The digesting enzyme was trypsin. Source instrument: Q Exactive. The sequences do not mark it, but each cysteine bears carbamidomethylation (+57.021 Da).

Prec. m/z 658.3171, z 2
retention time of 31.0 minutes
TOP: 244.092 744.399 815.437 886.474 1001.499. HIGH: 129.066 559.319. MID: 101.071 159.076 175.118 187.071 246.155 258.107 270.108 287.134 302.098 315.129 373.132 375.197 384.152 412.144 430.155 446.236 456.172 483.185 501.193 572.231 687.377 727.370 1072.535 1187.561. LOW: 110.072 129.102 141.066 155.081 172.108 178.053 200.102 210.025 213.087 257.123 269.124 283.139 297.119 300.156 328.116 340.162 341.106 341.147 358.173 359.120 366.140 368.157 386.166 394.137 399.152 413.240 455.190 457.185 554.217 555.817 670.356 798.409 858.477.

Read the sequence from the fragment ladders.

For the precursor at m/z 658.3171 in charge state 2+, the neutral mass is 1314.620 Da.

y ions read from the C-terminal end; the starting point is water plus a proton (19.018):
y1 175.118: +156.100 = R
y2 246.155: +71.037 = A
y3 375.197: +129.042 = E
y4 446.236: +71.039 = A
y5 559.319: +113.083 = L/I
y6 687.377: +128.058 = Q
y7 744.399: +57.022 = G
y8 815.437: +71.038 = A
y9 886.474: +71.037 = A
y10 1001.499: +115.025 = D
y11 1072.535: +71.036 = A
y12 1187.561: +115.026 = D
How far from the last y ion to MH+? 128.07 = possibly Q, or A + G

The b ions, taken from the N-terminus, build up from a proton (1.007):
b? 129.066: +128.059 = possibly Q, or A + G
b? 244.092: +115.026 = D
b? 315.129: +71.037 = A
b? 430.155: +115.026 = D
b? 501.193: +71.038 = A
b? 572.231: +71.038 = A

Partial sequence: [128.059]DADAAGQLAEAR. Read L as L or I.

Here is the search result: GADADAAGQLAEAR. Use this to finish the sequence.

128.059 = GA (calculated 128.059)
Calculated mass 1314.616 Da; observed 1314.620 Da.

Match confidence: 99%
Ion assignments: 101.071 a2; 129.066 b2; 159.076 internal AD-CO; 175.118 y1; 187.071 internal AD; 200.102 internal AAG; 244.092 b3; 246.155 y2; 257.123 internal AGQ; 258.107 internal ADA; 287.134 a4; 297.119 b4-H2O; 302.098 internal DAD; 315.129 b4; 358.173 y3-NH3; 373.132 internal ADAD; 375.197 y3; 412.144 b5-H2O; 430.155 b5; 446.236 y4; 483.185 b6-H2O; 501.193 b6; 554.217 b7-H2O; 559.319 y5; 572.231 b7; 670.356 y6-NH3; 687.377 y6; 727.370 y7-NH3; 744.399 y7; 798.409 y8-NH3; 815.437 y8; 886.474 y9; 1001.499 y10; 1072.535 y11; 1187.561 y12